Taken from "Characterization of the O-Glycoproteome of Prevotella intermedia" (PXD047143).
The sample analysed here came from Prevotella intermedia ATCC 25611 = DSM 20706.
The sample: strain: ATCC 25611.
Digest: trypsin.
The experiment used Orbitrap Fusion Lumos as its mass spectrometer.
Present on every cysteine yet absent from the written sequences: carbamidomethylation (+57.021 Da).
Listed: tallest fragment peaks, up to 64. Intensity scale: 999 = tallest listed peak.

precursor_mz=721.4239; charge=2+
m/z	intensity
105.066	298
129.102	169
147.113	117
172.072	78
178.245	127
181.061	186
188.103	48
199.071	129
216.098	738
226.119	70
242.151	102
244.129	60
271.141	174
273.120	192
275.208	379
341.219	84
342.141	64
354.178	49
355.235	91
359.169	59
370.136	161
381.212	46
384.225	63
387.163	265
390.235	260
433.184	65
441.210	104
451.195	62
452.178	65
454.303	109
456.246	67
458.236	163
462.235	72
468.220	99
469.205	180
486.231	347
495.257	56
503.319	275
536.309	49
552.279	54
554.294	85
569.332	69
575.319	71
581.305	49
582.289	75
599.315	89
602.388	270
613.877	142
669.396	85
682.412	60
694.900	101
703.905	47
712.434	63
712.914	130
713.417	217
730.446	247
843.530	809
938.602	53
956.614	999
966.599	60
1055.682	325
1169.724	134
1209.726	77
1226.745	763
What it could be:
1. SQGNVILQVLDKK: 99%
Mods: none | Explained intensity: 83% | Backbone bonds with an ion: 11 of 12 | Observed mass: 1440.833 Da | Peptide ends: one end was not made by the enzyme | Stretches of unproven order: S1-Q2
Fragment assignments:
129.102,y1-H2O
147.113,y1
172.072,GN internal
188.103,a2
199.071,b2-NH3
216.098,b2
242.151,LQ internal
244.129,DK internal
271.141,GNV internal
273.120,b3
275.208,y2
341.219,LQV internal
355.235,ILQ internal
359.169,a4
370.136,b4-NH3
384.225,GNVI internal
387.163,b4
390.235,y3
454.303,VILQ internal
456.246,QVLD internal
458.236,a5
468.220,b5-H2O
469.205,b5-NH3
486.231,b5
503.319,y4
581.305,b6-H2O
582.289,b6-NH3
599.315,b6
602.388,y5
613.877,y11(2+)
669.396,y12-NH3(2+)
712.434,y6-H2O
712.914,precursor-NH3(2+)
713.417,y6-NH3
730.446,y6
843.530,y7
938.602,y8-H2O
956.614,y8
1055.682,y9
1169.724,y10
1209.726,y11-NH3
1226.745,y11